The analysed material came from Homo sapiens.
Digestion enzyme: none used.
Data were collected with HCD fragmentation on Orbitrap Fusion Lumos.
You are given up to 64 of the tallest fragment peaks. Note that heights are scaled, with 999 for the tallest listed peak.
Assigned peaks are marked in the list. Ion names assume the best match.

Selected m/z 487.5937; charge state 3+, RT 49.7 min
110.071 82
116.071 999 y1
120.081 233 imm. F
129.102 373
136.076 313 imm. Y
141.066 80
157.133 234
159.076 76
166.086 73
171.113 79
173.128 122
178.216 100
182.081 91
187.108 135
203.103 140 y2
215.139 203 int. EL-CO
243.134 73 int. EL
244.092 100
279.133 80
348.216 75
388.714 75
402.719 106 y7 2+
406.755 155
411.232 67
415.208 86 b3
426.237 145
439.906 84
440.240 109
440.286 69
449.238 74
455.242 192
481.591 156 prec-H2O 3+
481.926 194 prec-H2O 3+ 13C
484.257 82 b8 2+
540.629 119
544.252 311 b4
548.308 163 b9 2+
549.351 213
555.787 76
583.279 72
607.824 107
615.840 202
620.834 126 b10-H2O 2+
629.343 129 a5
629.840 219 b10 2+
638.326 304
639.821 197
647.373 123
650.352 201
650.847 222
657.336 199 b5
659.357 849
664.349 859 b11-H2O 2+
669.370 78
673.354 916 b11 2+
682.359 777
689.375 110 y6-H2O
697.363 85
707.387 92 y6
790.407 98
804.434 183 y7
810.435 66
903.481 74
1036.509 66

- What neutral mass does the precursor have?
  In daltons, 1459.759, from (m/z − 1.00728) × 3.

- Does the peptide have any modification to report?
  Yes. On the peptide: cyclisation to pyroglutamate on the N-terminus.

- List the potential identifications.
  [-17.0265]-QFRELPGRKYSP [99%]

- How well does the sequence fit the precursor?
  theoretical_mz=487.5930; error=+1.4 ppm.

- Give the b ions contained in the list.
  b3, b4, b5, b8, b9, b10 and b11.

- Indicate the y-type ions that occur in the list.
  y1, y2, y6 and y7.